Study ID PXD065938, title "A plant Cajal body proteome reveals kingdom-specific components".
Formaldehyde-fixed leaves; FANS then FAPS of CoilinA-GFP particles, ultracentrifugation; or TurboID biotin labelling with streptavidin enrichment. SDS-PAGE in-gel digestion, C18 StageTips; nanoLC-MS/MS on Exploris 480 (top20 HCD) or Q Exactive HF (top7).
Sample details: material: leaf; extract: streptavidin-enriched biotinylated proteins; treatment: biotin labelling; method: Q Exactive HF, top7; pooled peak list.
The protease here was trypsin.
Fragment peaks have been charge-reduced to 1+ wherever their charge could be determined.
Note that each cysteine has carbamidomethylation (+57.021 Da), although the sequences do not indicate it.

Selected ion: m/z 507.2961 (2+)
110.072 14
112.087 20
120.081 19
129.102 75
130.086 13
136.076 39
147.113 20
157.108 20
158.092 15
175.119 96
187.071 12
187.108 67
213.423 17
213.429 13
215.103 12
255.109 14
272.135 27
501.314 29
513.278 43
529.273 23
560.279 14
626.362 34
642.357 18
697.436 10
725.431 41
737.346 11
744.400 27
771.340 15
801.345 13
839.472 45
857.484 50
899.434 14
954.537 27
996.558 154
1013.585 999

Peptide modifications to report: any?
The answer is no.

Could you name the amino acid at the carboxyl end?
R (arginine).

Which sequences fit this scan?
RINEIVNR (prob. 0.99)

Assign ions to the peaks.
m/z 112.09: imm. R-NH3
m/z 157.11: y(1)-H2O
m/z 158.09: y(1)-NH3
m/z 175.12: y(1)
m/z 272.14: y(2)-NH3
m/z 501.31: y(4)
m/z 513.28: b(4)
m/z 626.36: b(5)
m/z 697.44: a(6)
m/z 725.43: b(6)
m/z 744.40: y(6)
m/z 839.47: b(7)
m/z 857.48: y(7)
m/z 1013.59: precursor